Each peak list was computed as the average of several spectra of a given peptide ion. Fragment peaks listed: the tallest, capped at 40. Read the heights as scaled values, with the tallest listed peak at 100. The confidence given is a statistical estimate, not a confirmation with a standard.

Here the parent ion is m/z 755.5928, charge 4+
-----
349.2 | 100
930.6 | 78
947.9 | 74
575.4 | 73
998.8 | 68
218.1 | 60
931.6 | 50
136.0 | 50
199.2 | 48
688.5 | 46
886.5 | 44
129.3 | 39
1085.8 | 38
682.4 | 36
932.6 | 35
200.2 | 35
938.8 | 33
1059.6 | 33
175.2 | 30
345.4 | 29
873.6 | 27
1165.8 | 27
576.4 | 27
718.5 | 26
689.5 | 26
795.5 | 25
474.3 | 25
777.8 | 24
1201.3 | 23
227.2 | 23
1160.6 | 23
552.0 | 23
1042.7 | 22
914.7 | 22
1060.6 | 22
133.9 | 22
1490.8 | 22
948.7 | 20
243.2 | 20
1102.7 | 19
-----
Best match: C[Carbamidomethyl]GMAGAAAC[Carbamidomethyl]SSPASHLSWDGIHLTEAAYK
Est. probability: 90%
Mods: carbamidomethylation on C1 and carbamidomethylation on C9
Peaks accounted for:
- y1-H2O, 129.3
- imm Y, 136.0
- b3 2+, 175.2
- b2, 218.1
- b3, 349.2
- y10 2+, 552.0
- y6, 682.4
- y20-H2O 3+ or y20-NH3 3+, 718.5
- y21 3+, 777.8
- y7, 795.5
- y16 2+, 914.7
- y18 2+, 998.8
- y20 2+, 1085.8
- y10, 1102.7
- b23-H2O 2+, 1160.6
- y21 2+, 1165.8
- y22 2+, 1201.3
- y13, 1490.8

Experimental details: The sample was obtained from Zea mays. MS/MS fragmentation: HCD. The fragment scans are low resolution (about ±0.5 m/z).